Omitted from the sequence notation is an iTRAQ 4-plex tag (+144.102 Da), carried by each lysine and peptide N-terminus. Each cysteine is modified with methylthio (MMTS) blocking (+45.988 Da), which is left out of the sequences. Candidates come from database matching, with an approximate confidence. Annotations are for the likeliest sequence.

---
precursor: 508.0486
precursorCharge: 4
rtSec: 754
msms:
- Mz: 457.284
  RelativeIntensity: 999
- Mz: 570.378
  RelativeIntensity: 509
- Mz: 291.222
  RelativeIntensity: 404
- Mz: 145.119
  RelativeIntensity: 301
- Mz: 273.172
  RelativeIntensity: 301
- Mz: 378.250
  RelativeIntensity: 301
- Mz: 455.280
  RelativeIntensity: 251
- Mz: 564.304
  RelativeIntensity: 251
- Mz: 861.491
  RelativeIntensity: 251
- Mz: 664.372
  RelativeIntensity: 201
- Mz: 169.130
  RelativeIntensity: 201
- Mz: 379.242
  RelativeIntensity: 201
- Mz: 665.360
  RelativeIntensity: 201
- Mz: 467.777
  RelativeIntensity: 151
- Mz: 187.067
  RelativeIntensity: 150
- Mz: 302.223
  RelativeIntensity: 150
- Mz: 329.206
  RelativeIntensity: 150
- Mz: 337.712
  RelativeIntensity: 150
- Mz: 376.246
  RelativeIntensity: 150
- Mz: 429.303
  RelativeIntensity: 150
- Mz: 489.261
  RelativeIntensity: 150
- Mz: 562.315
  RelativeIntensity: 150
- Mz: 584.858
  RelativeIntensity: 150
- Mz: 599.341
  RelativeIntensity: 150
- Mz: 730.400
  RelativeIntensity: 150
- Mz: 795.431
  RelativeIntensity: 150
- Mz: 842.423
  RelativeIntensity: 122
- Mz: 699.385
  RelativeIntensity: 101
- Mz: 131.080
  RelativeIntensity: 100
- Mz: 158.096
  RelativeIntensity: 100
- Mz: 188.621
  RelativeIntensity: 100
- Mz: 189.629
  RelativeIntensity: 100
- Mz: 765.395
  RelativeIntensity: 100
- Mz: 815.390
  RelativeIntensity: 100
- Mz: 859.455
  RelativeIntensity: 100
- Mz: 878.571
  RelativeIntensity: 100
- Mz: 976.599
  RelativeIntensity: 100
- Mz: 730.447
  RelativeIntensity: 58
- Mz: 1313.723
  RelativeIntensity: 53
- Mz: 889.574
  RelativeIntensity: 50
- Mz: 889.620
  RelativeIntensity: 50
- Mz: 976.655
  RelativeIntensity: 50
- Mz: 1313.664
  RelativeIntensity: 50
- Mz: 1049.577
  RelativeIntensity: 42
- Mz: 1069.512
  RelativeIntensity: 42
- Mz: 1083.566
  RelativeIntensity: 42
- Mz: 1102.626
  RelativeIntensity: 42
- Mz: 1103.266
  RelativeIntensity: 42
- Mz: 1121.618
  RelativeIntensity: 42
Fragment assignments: {"291.222": "y1", "378.250": "y2", "189.629": "y2^2", "564.304": "y4", "665.360": "y5", "861.491": "y7", "730.400": "y11^2", "273.172": "b1", "457.284": "b3", "570.378": "b4", "584.858": "b8^2", "429.303": "a3"}
Potential peptides:
1. QLALPNDKPVTGESK | confident
Formula: C81[13C]9H153N22[15N]3O27
Calculated mass: 2028.1581 Da
Precursor error: +3.6 ppm
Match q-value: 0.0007
Source protein: Acyl carrier protein (COLO4_36035, A0A1R3GBB3)
Protein positions: 40-54
Protein's organism: Corchorus olitorius
Order not fixed by the main ion series: L2-A3, P5-K8, P9-V10, G12-E13

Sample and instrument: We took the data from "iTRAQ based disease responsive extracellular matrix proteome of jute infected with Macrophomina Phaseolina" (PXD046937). The specimen is from Corchorus olitorius. ECM proteins extracted with CaCl2 buffer from seedlings, acetone washed, trypsin digested, iTRAQ 4-plex labelled, pooled, SCX fractionated into 8 fractions, nanoLC-MS/MS on TripleTOF 6600 in IDA mode. Protease used: trypsin. Instrument | TripleTOF 6600.